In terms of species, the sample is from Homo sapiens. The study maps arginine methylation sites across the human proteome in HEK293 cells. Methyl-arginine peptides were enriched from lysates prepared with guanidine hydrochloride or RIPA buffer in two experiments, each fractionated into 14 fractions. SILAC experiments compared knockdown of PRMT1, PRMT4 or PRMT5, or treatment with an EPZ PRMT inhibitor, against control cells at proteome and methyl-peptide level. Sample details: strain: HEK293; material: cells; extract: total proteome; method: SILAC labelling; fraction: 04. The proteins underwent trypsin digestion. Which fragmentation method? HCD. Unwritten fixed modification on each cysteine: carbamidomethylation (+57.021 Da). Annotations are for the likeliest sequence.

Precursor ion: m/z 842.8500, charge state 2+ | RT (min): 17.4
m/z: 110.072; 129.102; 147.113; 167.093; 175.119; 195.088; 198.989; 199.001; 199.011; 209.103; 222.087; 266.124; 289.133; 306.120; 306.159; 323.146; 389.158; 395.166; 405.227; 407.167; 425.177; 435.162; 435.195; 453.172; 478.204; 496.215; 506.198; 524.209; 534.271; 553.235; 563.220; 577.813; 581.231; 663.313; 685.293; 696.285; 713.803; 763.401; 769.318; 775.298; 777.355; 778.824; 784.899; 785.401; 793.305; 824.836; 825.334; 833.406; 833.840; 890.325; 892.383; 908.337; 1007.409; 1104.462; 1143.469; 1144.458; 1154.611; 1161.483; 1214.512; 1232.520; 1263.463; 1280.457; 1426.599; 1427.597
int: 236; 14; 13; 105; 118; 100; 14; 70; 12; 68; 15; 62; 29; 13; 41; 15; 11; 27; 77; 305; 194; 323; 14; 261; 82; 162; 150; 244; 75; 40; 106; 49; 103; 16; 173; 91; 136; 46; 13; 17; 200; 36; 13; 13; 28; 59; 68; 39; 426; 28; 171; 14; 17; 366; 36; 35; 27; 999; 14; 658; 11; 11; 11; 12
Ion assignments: 175.12 y1; 306.16 y2; 405.23 y3; 534.27 y4; 663.31 y5; 777.36 y6; 892.38 y7; 1007.41 y8; 1104.46 y9; 1161.48 y10; 1232.52 y11; 685.29 y12++; 1426.60 y13; 713.80 y13++; 453.17 b4; 524.21 b5; 581.23 b6; 793.31 b8; 908.34 b9; 1280.46 b12; 289.13 y2-NH3; 1143.47 y10-H2O; 1144.46 y10-NH3; 1214.51 y11-H2O; 769.32 y14-H2O++; 435.16 b4-H2O; 506.20 b5-H2O; 563.22 b6-H2O; 775.30 b8-H2O; 890.33 b9-H2O; 425.18 a4; 496.22 a5; 553.24 a6; 833.84 p-H2O++; 167.09 internal-GH-CO; 195.09 internal-GH; 209.10 internal-HA; 266.12 internal-GHA; 323.15 internal-GHAG; 395.17 internal-EGHA; 110.07 immonium H; 1427.60 y13 isotope
Likeliest peptide: EEGHAGPDDNEEVMR
Match confidence: 99%
Formula: C66H101N21O29S
Calculated mass: 1683.6795 Da
Matched intensity: 85%
Cleavages seen: 13 of 14
From protein: General transcription factor IIE subunit 1 (GTF2E1, P29083)
Protein's organism: Homo sapiens
Order not fixed by the main ion series: none